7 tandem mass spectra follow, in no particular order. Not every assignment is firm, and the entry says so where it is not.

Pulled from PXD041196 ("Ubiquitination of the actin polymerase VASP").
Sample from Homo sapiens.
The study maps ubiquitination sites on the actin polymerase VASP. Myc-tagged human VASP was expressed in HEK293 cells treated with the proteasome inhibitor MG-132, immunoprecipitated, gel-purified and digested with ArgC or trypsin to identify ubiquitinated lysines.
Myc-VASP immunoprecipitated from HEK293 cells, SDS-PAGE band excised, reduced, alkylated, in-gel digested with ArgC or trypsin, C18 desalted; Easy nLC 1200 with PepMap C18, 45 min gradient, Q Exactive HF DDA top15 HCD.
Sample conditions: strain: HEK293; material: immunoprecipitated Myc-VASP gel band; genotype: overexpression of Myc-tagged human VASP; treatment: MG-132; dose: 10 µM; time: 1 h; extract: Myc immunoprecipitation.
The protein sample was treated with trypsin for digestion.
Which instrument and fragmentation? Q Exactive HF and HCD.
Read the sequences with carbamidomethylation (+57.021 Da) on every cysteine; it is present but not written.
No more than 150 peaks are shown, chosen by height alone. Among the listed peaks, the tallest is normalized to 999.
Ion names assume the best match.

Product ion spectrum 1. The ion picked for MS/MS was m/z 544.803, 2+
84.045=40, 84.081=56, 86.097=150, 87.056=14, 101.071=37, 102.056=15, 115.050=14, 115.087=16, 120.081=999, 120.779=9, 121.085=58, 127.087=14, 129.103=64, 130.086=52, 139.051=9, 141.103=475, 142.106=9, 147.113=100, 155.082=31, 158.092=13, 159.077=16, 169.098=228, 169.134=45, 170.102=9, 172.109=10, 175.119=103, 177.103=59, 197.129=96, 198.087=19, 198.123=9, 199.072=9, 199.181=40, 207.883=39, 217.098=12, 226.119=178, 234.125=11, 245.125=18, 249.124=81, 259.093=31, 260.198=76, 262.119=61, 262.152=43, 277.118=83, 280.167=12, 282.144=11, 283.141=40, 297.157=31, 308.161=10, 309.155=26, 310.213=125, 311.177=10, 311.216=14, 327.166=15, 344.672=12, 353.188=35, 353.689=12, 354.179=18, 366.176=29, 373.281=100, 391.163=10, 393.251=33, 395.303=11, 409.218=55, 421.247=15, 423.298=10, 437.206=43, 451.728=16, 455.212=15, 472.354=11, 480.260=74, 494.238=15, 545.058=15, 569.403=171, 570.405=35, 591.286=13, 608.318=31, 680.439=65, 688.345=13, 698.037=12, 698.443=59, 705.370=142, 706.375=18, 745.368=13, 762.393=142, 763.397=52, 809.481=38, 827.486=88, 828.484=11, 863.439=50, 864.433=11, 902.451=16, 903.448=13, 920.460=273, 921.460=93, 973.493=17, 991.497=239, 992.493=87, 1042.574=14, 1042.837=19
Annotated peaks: 147.113 -> y1, 260.198 -> y2, 373.281 -> y3, 472.354 -> y4, 569.403 -> y5, 698.443 -> y6, 827.486 -> y7, 115.050 -> b2, 262.119 -> b3, 391.163 -> b4, 129.103 -> y1-H2O, 130.086 -> y1-NH3, 680.439 -> y6-H2O, 809.481 -> y7-H2O, 87.056 -> a2, 234.125 -> a3, 310.213 -> int PVL, 423.298 -> int PVLL, 455.212 -> int EEPV, 84.045 -> imm. E-H2O, 84.081 -> imm. K-NH3, 86.097 -> imm. L/I, 102.056 -> imm. E, 120.081 -> imm. F, 121.085 -> imm. F isotope, 311.216 -> int PVL isotope, 570.405 -> y5 isotope, 828.484 -> y7 isotope
Match: GGFEEPVLLK
P(correct): 0.99
Protein: Deoxynucleoside triphosphate triphosphohydrolase SAMHD1 (SAMHD1, Q9Y3Z3)
Taxon: Homo sapiens
Measured neutral mass: 1087.591 Da
Stretches of unproven order: none

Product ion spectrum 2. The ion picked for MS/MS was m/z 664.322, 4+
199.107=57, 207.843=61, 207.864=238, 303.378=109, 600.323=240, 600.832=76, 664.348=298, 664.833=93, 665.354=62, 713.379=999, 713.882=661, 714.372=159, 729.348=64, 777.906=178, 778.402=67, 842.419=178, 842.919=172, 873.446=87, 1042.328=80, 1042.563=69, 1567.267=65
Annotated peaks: 873.446 -> y8, 600.323 -> y11^2+, 713.379 -> y13^2+, 777.906 -> y14^2+, 842.419 -> y15^2+, 199.107 -> b2, 729.348 -> b7, 713.882 -> y13^2+ isotope, 778.402 -> y14^2+ isotope, 842.919 -> y15^2+ isotope
Match: TPKDESANQEEPEARVPAQSESVR
P(correct): 0.90
Protein: Vasodilator-stimulated phosphoprotein (VASP, P50552)
Taxon: Homo sapiens
Measured neutral mass: 2653.259 Da
Stretches of unproven order: T1-P2, K3-A7, N8-Q9, P12-E13, A14-V16, P17-R24

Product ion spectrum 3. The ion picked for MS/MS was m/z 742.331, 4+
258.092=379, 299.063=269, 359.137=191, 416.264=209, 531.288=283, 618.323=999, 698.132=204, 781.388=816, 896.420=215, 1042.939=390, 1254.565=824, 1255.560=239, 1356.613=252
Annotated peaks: 416.264 -> y3, 531.288 -> y4, 618.323 -> y5, 781.388 -> y6, 896.420 -> y7, 1254.565 -> y11, 258.092 -> int PC, 1255.560 -> y11 isotope
Match: MKSSSSVTTSETQPCTPSSSDYSDLQR
P(correct): 0.60
Lower-ranked matches: something unlisted (0.40)
Measured neutral mass: 2965.295 Da

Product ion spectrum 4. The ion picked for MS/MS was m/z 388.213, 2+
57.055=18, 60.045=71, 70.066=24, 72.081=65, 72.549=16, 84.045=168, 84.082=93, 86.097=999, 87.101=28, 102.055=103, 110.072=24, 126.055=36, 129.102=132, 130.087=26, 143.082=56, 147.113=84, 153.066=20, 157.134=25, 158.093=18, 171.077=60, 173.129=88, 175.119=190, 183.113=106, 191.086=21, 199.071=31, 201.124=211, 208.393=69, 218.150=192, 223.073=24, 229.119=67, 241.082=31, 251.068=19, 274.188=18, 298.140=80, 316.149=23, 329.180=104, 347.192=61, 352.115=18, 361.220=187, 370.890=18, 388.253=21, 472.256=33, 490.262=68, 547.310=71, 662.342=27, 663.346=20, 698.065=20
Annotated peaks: 147.113 -> y1, 218.150 -> y2, 347.192 -> y3, 547.310 -> y5, 662.342 -> y6, 229.119 -> b2, 316.149 -> b3, 129.102 -> y1-H2O, 130.087 -> y1-NH3, 329.180 -> y3-H2O, 298.140 -> b3-H2O, 201.124 -> a2, 60.045 -> imm. S, 84.045 -> imm. E-H2O, 84.082 -> imm. K-NH3, 86.097 -> imm. L/I, 102.055 -> imm. E, 87.101 -> imm. L/I isotope, 663.346 -> y6 isotope
Match: LDSIEAK
P(correct): 0.99
Protein: Protein BANP (BANP, Q8N9N5)
Taxon: Homo sapiens
Measured neutral mass: 774.411 Da
Stretches of unproven order: none

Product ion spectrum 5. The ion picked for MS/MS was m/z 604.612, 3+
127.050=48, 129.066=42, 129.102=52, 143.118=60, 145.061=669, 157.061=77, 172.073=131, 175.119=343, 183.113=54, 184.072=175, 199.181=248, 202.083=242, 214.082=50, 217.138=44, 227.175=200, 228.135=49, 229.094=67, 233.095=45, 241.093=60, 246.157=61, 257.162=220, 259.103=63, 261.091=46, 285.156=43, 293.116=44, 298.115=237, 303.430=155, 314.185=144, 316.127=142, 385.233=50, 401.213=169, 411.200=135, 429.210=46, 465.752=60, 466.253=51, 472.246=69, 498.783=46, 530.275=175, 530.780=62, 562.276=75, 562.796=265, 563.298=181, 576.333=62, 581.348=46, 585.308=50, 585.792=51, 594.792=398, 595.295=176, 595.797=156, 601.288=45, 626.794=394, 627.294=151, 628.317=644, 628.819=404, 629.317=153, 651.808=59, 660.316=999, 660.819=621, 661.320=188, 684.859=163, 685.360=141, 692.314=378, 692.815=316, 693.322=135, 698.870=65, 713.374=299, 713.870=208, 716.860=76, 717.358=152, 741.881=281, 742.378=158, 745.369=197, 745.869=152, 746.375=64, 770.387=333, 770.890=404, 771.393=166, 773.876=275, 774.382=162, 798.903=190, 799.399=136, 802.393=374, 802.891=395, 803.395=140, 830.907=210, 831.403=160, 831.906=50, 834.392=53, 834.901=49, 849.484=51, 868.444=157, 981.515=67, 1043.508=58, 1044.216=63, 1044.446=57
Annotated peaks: 175.119 -> y1, 562.276 -> y9^2+, 626.794 -> y10^2+, 692.314 -> y11^2+, 834.392 -> y15^2+, 145.061 -> b2, 202.083 -> b3, 259.103 -> b4, 316.127 -> b5, 429.210 -> b6, 385.233 -> y3-NH3, 530.275 -> y9-CH4SO^2+, 594.792 -> y10-CH4SO^2+, 660.316 -> y11-CH4SO^2+, 802.393 -> y15-CH4SO^2+, 127.050 -> b2-H2O, 184.072 -> b3-H2O, 241.093 -> b4-H2O, 298.115 -> b5-H2O, 411.200 -> b6-H2O, 401.213 -> a6, 172.073 -> int GGG, 228.135 -> int GGL, 229.094 -> int GGGG, 285.156 -> int GGGL, 530.780 -> y9-CH4SO^2+ isotope, 595.295 -> y10-CH4SO^2+ isotope, 595.797 -> y10-CH4SO^2+ 2nd isotope, 627.294 -> y10^2+ isotope, 660.819 -> y11-CH4SO^2+ isotope, 661.320 -> y11-CH4SO^2+ 2nd isotope, 692.815 -> y11^2+ isotope, 693.322 -> y11^2+ 2nd isotope, 802.891 -> y15-CH4SO^2+ isotope, 803.395 -> y15-CH4SO^2+ 2nd isotope, 834.901 -> y15^2+ isotope
Match: SGGGGLMEEM[+15.9949]NAM[+15.9949]LARR
P(correct): 0.98
Protein: Vasodilator-stimulated phosphoprotein (VASP, P50552)
Taxon: Homo sapiens
Measured neutral mass: 1810.814 Da
Stretches of unproven order: S1-G2, E9-R16

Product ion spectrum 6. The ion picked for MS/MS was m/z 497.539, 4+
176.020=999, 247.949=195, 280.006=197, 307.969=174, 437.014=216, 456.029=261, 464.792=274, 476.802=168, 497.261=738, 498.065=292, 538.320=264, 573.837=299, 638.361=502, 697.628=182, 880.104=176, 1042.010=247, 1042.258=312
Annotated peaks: 464.792 -> y7^2+, 538.320 -> y8^2+, 573.837 -> y9^2+, 638.361 -> y10^2+
Match: VKEEIIEAFVQELRKR
P(correct): 0.90
Protein: Vasodilator-stimulated phosphoprotein (VASP, P50552)
Taxon: Homo sapiens
Measured neutral mass: 1986.127 Da
Stretches of unproven order: V1-I6, V10-R16

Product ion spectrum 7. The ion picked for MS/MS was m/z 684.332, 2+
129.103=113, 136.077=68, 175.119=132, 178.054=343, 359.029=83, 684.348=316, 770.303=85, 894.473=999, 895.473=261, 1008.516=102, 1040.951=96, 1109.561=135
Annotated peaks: 175.119 -> y1, 894.473 -> y8, 1008.516 -> y9, 1109.561 -> y10, 895.473 -> y8 isotope
Match: SGNTNPLSSFSTR
P(correct): 0.90
Protein: Proto-oncogene c-Rel (REL, Q04864)
Taxon: Homo sapiens
Measured neutral mass: 1366.649 Da
Stretches of unproven order: S1-N3, P6-T12